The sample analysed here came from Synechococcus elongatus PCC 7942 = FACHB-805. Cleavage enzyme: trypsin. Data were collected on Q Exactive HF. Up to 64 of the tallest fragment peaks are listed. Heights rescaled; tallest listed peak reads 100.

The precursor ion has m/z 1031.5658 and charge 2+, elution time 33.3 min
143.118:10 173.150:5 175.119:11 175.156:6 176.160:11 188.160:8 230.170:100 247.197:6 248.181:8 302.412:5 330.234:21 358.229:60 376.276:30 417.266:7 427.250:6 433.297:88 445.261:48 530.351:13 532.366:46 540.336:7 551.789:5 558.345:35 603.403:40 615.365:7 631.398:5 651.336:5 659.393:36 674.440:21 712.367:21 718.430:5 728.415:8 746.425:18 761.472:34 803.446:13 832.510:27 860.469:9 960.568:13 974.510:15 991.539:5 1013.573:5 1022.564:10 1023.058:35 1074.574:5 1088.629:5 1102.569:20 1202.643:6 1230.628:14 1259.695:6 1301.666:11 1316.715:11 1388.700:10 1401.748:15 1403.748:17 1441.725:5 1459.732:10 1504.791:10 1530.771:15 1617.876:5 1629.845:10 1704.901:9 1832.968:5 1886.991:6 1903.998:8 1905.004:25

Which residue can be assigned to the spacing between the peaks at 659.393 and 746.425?
With a residue mass of 87.032, serine (S) matches the gap of 87.032.

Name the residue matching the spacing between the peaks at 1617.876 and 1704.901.
Observed difference: 87.025. Matching residue: serine (S). Residue mass: 87.032.

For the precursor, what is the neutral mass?
Take the m/z, subtract 1.00728, multiply what remains by 2, and you get 2061.117 Da.

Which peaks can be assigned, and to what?
376.276 [y1 +K(tmt)]; 433.297 [y2 +G]; 532.366 [y3 +V]; 603.403 [y4 +A]; 674.440 [y5 +A]; 761.472 [y6 +S]; 832.510 [y7 +A]; 960.568 [y8 +Q]; 1088.629 [y9 +Q]; 1259.695 [y11 +GN]; 1316.715 [y12 +G]; 1403.748 [y13 +S]; 1504.791 [y14 +T]; 1617.876 [y15 +L]; 1704.901 [y16 +S]; 358.229 [b1 +(tmt)-Q]; 445.261 [b2 +S]; 558.345 [b3 +L]; 659.393 [b4 +T]; 746.425 [b5 +S]; 803.446 [b6 +G]; 860.469 [b7 +G]; 974.510 [b8 +N]; 1102.569 [b9 +Q]; 1230.628 [b10 +Q]; 1301.666 [b11 +A]; 1388.700 [b12 +S]; 1459.732 [b13 +A]; 1530.771 [b14 +A]; 1629.845 [b15 +V]; 427.250 [b2-H2O]; 540.336 [b3-H2O]; 728.415 [b5-H2O]; 1441.725 [b13-H2O]; 330.234 [a1]; 417.266 [a2]; 530.351 [a3]; 631.398 [a4]; 718.430 [a5]; 1074.574 [a9]; 1022.564 [precursor-H2O^2+]; 1023.058 [precursor-NH3^2+]; 230.170 [intact tag]

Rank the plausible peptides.
(tmt)-QSLTSGGNQQASAAVGK(tmt), 0.99

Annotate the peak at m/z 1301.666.
Assignment for m/z 1301.666: b11, i.e. the first 11 residues (QSLTSGGNQQA), charge 1+.

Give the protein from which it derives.
Large ribosomal subunit protein uL18 (rplR, Q31L22), residues 63 to 79.